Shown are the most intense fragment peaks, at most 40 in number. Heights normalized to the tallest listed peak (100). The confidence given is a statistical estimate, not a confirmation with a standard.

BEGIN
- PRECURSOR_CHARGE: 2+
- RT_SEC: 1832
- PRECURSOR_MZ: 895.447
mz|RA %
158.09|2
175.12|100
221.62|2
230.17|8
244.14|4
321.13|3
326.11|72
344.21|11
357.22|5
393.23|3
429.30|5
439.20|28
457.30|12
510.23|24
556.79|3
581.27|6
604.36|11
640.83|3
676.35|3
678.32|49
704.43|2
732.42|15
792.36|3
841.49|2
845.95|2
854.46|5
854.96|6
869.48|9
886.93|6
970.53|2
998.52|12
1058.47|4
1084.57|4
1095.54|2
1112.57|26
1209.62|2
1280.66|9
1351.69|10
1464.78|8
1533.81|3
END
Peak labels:
  175.12 y1
  326.11 y2
  678.32 y6
  439.20 y3
  1112.57 b7
  510.23 y4
  732.42 b4
  998.52 b6
  457.30 b2
  604.36 b3
  344.21 b1
  1351.69 b10
  869.48 b5
  1280.66 b9
  1464.78 b11
  230.17 intact tag
  886.93 precursor-NH3++
  581.27 y5
  429.30 a2
  1084.57 a7
  1058.47 y9
  792.36 y7
  676.35 b10++
  640.83 b9++
  556.79 b7++
  970.53 a6
  841.49 a5
  158.09 y1-NH3
  1209.62 b8
  704.43 a4
  1095.54 b7-NH3
Possible sequences:
1) (+229.16)-NIFQHENPAALC(+47.98)R | 0.90
Mods: a TMT 6/10/11-plex tag on the N-terminus and trioxidation on C12
Elemental formula: C73[13C]4H121N22[15N]O24S
Calculated mass: 1788.8780 Da
Explained intensity: 93%
Source protein: 2-amino-3,7-dideoxy-D-threo-hept-6-ulosonate synthase (DQK91_05050, A0A6P1ZKA1)
Measured neutral mass: 1788.879 Da
Order not shown by the fragments: none

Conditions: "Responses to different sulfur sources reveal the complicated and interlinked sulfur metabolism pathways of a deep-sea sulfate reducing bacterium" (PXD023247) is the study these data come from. Organism of origin: Oceanidesulfovibrio marinus. Experimental condition: run type: fraction series; strain: CS1; material: cells. Proteolysis was carried out with trypsin. Spectra from Q Exactive Plus, fragmentation method HCD.